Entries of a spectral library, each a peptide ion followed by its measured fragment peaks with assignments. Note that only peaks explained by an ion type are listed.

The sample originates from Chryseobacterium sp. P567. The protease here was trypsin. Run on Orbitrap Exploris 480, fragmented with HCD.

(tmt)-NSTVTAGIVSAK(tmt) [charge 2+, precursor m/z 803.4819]
1262.7507 (24) <y_11>
1230.6902 (7) <b_11>
1212.6750 (9) <b_11-H2O>
1175.7179 (16) <y_10>
1159.6506 (16) <b_10>
1141.6338 (4) <b_10-H2O>
1074.6714 (24) <y_9>
1072.6176 (37) <b_9>
975.6014 (67) <y_8>
973.5494 (52) <b_8>
957.5984 (4) <y_8-H2O>
945.5554 (11) <a_8>
874.5536 (40) <y_7>
860.4656 (54) <b_7>
794.9700 (43) <prec-NH3^2>
794.4766 (36) <prec-H2O^2>
785.4280 (12) <b_6-H2O>
746.4984 (13) <y_5>
732.4081 (49) <b_5>
714.3956 (7) <b_5-H2O>
704.4116 (6) <a_5>
633.4125 (55) <y_4>
631.3607 (61) <b_4>
613.3508 (10) <b_4-H2O>
603.3652 (18) <a_4>
534.3443 (76) <y_3>
532.2923 (59) <b_3>
514.2821 (9) <b_3-H2O>
504.2968 (13) <a_3>
447.3125 (33) <y_2>
431.2451 (32) <b_2>
403.2498 (11) <a_2>
376.2755 (56) <y_1>
344.2128 (41) <b_1>
316.2184 (12) <a_1>
230.1700 (100) <intact tag>
Match probability: 0.99